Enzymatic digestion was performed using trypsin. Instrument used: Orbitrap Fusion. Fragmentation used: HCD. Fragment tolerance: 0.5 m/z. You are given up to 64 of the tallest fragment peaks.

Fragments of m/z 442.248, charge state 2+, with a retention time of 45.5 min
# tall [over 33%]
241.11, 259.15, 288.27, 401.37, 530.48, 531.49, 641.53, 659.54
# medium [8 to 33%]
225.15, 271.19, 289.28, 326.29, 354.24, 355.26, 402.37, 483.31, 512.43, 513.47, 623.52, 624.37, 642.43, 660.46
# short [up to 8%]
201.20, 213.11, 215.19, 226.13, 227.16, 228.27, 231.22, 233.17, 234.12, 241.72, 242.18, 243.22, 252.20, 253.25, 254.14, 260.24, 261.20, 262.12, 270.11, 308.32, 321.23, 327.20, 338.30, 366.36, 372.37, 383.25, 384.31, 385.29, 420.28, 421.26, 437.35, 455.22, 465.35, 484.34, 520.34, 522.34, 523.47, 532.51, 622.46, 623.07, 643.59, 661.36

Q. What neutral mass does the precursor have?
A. Result 882.481 Da; calc: (m/z − 1.00728) × 2.

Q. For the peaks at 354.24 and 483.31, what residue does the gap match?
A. A difference of 129.07 is observed; it matches glutamate (E), residue mass 129.04.

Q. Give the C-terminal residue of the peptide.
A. R, that is, arginine.

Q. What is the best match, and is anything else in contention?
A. [-17.0265]-QEIEILR
Match probability: 95%
Other contenders: -

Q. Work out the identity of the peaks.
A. 288.27 y2, 401.37 y3, 530.48 y4, 241.11 b2, 354.24 b3, 483.31 b4, 271.19 y2-NH3, 384.31 y3-NH3, 512.43 y4-H2O, 465.35 b4-H2O, 213.11 a2, 326.29 a3, 355.26 b3 isotope, 402.37 y3 isotope, 484.34 b4 isotope, 513.47 y4-H2O isotope, 531.49 y4 isotope

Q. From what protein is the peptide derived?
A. Serine/threonine-protein kinase TIO (TIO, Q2QAV0), residues 52 to 58 (not unique: other genes encoding it, 1).

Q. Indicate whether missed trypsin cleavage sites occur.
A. No missed sites.